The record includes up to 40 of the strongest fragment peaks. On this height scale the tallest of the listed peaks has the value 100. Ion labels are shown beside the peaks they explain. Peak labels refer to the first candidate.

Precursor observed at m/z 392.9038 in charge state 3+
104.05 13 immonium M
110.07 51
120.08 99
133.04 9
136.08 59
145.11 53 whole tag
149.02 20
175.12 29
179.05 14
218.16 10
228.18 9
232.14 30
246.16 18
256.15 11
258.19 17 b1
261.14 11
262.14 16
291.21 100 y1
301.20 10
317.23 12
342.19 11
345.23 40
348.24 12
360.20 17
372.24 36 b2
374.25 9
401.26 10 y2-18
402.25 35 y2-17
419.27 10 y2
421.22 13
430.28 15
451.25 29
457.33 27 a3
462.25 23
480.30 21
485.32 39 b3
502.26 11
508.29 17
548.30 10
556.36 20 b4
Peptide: (+144.10)-LNLAAMQK(+144.10) 99%
Modified residues: an iTRAQ 4-plex tag on the N-terminus and an iTRAQ 4-plex tag on K8
Chemical formula: C46[13C]6H93N13[15N]2O13S
Precursor mass error: -3.8 ppm
Bonds covered: 6 of 7
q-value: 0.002
Organism: Mus musculus
Residues whose order the peaks leave open: A5-M6

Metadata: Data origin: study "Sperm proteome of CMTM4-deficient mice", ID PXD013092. Sample from Mus musculus. The sample: material: sperm; itraq mix: Cmtm4 knockout and wild type. Cleaved with trypsin. Mass spectrometer used: Q Exactive.